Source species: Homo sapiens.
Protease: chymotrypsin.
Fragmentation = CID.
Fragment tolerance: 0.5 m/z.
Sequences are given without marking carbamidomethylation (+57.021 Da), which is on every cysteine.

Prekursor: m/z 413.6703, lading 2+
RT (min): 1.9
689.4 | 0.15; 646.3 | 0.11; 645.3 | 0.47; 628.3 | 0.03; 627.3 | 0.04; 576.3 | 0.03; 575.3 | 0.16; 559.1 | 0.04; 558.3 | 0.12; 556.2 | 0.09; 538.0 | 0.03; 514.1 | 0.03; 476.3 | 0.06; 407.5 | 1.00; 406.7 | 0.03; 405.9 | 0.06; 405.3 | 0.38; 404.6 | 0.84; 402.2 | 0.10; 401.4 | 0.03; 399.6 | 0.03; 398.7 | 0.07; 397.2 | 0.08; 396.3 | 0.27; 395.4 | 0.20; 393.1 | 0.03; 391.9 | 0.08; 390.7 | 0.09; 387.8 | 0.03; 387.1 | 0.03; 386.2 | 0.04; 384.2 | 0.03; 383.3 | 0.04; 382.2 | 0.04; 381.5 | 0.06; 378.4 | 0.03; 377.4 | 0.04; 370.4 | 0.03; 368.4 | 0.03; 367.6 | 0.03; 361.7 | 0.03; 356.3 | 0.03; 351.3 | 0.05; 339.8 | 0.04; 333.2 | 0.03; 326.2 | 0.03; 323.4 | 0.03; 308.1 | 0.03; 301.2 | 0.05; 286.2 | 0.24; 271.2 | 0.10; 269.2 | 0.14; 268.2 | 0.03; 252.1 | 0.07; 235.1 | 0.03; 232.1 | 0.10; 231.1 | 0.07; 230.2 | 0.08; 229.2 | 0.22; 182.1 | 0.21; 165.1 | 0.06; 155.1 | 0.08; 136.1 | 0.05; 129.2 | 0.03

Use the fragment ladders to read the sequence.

Precursor m/z 413.6703, charge 2+, neutral mass 825.326 Da.

In the y series, reading runs from the C-terminus and begins at water plus a proton (19.018):
y1 182.1: +163.1 = Y
y2 269.2: +87.1 = S
y3 384.2: +115.0 = D
y5 556.2: +172.0 = possibly A + T, or D + G (order not shown)
Intact peptide (MH+) less the final y ion: 270.1 = possibly N + R (order not shown)

The b series is read from the N-terminus and starts from a proton (1.007):
b2 271.2: +270.2 = possibly N + R (order not shown)
b3 386.2: +115.0 = D
b5 558.3: +172.1 = possibly A + T, or D + G (order not shown)
b6 645.3: +87.0 = S
Delta (MH+ - H2O - last b): 163.0 = Y

b 386.2 plus y 384.2 differs from the neutral mass plus two protons by 56.9 = G

From these steps alone: [270.2]DGDSY.

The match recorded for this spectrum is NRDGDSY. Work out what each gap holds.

Gap 270.2 -> NR (270.144)
Total: 825.325 Da calculated, 825.326 Da from the precursor.

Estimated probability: 99%
Matched peaks:
ion	m/z
Imm-Y	136.1
y1	182.1
y2	269.2
b2	271.2
y3	384.2
b3	386.2
parent-H2O++	404.6
y5	556.2
b5	558.3
b5 iso1	559.1
b6-H2O	627.3
b6	645.3
b6 iso1	646.3